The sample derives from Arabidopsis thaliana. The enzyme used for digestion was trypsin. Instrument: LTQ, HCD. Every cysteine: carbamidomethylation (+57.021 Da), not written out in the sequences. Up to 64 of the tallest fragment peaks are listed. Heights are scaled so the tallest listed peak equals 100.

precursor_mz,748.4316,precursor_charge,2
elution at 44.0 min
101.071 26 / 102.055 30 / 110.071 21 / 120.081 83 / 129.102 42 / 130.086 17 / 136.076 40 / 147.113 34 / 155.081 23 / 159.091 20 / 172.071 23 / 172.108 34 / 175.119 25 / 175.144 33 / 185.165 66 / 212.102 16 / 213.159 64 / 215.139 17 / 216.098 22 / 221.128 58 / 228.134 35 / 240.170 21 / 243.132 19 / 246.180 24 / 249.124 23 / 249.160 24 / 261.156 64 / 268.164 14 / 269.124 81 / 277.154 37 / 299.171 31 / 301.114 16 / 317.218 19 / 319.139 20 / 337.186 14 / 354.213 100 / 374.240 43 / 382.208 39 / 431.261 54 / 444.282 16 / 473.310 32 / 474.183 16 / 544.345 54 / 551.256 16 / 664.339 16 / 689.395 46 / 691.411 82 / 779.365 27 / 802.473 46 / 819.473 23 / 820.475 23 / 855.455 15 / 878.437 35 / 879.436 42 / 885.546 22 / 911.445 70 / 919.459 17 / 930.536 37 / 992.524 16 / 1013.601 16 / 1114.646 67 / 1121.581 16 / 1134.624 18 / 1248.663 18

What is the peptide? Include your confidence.
GGPGITQADLLVINK - 99%

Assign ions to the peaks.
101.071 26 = imm. Q / 102.055 30 = n/a / 110.071 21 = n/a / 120.081 83 = n/a / 129.102 42 = y1-H2O / 130.086 17 = y1-NH3 / 136.076 40 = n/a / 147.113 34 = y1 / 155.081 23 = n/a / 159.091 20 = n/a / 172.071 23 = n/a / 172.108 34 = n/a / 175.119 25 = n/a / 175.144 33 = n/a / 185.165 66 = n/a / 212.102 16 = b3 / 213.159 64 = n/a / 215.139 17 = n/a / 216.098 22 = n/a / 221.128 58 = n/a / 228.134 35 = n/a / 240.170 21 = n/a / 243.132 19 = n/a / 246.180 24 = n/a / 249.124 23 = n/a / 249.160 24 = n/a / 261.156 64 = y2 / 268.164 14 = internal PGI / 269.124 81 = b4 / 277.154 37 = n/a / 299.171 31 = n/a / 301.114 16 = n/a / 317.218 19 = n/a / 319.139 20 = n/a / 337.186 14 = n/a / 354.213 100 = a5 / 374.240 43 = y3 / 382.208 39 = b5 / 431.261 54 = n/a / 444.282 16 = n/a / 473.310 32 = y4 / 474.183 16 = n/a / 544.345 54 = n/a / 551.256 16 = n/a / 664.339 16 = b8-H2O / 689.395 46 = n/a / 691.411 82 = y13 2+ / 779.365 27 = b9-H2O / 802.473 46 = n/a / 819.473 23 = n/a / 820.475 23 = n/a / 855.455 15 = n/a / 878.437 35 = n/a / 879.436 42 = n/a / 885.546 22 = y8 / 911.445 70 = n/a / 919.459 17 = n/a / 930.536 37 = n/a / 992.524 16 = n/a / 1013.601 16 = y9 / 1114.646 67 = y10 / 1121.581 16 = n/a / 1134.624 18 = n/a / 1248.663 18 = n/a
Apparently also in the isolation window: TFNGFQLSTAGVVR, charge 2, m/z 748.90; its peaks: y1 175.119, b2 249.124, y7 689.395, y8 802.473, y9 930.536, y11 1134.624, y12 1248.663